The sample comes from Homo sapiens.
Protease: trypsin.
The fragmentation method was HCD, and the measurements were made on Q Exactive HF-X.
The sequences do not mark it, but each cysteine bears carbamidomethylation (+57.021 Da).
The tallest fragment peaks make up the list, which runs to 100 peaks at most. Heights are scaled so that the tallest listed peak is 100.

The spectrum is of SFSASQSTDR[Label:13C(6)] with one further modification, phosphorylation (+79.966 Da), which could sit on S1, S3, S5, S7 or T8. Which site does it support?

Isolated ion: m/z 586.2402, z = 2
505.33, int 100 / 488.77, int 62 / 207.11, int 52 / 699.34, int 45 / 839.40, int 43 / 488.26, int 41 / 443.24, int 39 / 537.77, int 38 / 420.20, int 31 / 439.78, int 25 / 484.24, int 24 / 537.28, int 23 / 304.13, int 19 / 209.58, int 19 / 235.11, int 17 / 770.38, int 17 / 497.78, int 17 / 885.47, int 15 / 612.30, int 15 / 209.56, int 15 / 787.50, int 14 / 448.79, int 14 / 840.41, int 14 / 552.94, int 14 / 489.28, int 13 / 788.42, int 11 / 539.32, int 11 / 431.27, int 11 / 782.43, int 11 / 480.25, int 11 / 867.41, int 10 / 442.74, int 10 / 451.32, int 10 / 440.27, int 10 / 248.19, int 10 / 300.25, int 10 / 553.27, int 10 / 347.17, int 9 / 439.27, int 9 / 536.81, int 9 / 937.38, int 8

The site turns out to be S3: SFS[Phospho]ASQSTDR[Label:13C(6)]. The observation of b2 at 235.11 and y8 at 937.38 is consistent with S3 and inconsistent with S1. The fragment evidence, y6 at 699.34 and y7 at 770.38, agrees with S3 but not with S5. Looking at y4 at 484.24, y6 at 699.34 and y7 at 770.38, the match is with S3, not with S7.

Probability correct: 99%
Peak annotations: 207.11 -> a2 | 699.34 -> y6 | 839.40 -> y8-98 | 420.20 -> y8-98^2 | 484.24 -> y4 | 304.13 -> b3-98 | 235.11 -> b2 | 770.38 -> y7 | 612.30 -> y5 | 937.38 -> y8